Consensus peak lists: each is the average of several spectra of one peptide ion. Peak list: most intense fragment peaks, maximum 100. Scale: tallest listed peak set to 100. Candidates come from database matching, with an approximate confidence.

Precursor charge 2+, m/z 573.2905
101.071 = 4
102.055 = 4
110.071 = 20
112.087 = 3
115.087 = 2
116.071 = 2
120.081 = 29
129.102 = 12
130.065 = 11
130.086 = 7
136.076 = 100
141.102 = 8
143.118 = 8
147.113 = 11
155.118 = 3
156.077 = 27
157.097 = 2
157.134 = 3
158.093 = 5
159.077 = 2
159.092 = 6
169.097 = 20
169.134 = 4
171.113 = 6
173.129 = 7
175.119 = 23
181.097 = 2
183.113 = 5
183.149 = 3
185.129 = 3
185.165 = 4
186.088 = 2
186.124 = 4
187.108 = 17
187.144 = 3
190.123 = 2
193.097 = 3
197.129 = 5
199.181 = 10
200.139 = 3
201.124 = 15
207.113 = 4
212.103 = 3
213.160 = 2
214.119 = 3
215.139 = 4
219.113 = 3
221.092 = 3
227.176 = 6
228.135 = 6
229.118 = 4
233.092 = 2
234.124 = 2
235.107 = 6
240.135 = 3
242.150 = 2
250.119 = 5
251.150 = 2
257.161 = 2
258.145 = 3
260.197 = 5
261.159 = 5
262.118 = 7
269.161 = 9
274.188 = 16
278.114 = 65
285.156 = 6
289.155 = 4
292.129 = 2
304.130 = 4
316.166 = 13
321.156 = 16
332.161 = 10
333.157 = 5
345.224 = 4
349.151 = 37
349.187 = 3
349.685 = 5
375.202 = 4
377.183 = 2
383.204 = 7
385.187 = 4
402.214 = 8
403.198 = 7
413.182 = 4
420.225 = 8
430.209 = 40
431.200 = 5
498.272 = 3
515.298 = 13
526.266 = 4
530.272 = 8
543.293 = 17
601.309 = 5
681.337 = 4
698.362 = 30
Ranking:
#1 GGYAVPAFNIH [0.99]
Chemical formula: C54H76N14O14 | Monoisotopic mass: 1144.5665 Da | From protein: D-tagatose-1,6-bisphosphate aldolase subunit GatY (gatY, P0C8J6)
Peak labels:
y1 156.077
y2 269.161
y3 383.204
y4 530.272
y5 601.309
y6 698.362
y6²⁺ 349.685
b3 278.114
b4 349.151
y2-H2O 251.150
y6-NH3 681.337
b5-H2O 430.209
a3 250.119
a4 321.156
int PA-CO 141.102
int AV-CO 143.118
int PA 169.097
int VP-CO 169.134
int AV 171.113
int GY-CO 193.097
int VP 197.129
int NI-CO 200.139
int YA-CO 207.113
int AF 219.113
int GY 221.092
int NI 228.135
int FN-CO 234.124
int YA 235.107
int FN 262.118
int GYA 292.129
int PAF 316.166
int AFN 333.157
int FNI 375.202
int PAFNI 543.293
immonium H 110.071
immonium F 120.081
immonium Y 136.076

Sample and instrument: The biological source of the sample is Escherichia coli. Fragmentation was carried out by HCD.